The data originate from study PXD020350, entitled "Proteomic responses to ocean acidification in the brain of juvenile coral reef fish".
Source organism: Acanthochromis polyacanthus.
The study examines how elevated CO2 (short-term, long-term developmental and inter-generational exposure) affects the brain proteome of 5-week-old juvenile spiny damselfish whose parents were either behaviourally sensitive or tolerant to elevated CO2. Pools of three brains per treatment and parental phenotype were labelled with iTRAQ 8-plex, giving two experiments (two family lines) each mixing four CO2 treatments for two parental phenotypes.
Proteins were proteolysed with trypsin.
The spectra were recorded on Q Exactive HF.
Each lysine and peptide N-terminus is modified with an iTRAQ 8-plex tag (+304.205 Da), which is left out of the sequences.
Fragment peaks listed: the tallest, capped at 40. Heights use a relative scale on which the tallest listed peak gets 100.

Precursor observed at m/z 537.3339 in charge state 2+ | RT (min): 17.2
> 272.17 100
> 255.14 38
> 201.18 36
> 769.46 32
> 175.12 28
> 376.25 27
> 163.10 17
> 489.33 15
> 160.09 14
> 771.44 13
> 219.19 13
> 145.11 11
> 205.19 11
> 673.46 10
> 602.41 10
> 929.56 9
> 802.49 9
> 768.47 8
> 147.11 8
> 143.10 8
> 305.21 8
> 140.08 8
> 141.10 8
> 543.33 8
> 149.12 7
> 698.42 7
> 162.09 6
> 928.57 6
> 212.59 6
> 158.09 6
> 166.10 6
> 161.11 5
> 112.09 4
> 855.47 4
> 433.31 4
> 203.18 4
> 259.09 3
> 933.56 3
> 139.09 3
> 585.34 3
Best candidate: AILAEPR
Estimated confidence: 0.99
Mods: only the fixed ones
Chemical formula: C41[13C]7H84N13[15N]O13
Calculated monoisotopic mass: 1072.6547 Da
Bond coverage: 6 of 6
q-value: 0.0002
Species: Acanthochromis polyacanthus
Residues the ladder does not order: none
Fragment ions:
112.09  Imm-R-17
158.09  y1-17
175.12  y1
255.14  y2-17
272.17  y2
376.25  b1
489.33  b2
585.34  y5
602.41  b3
673.46  b4
698.42  y6
802.49  b5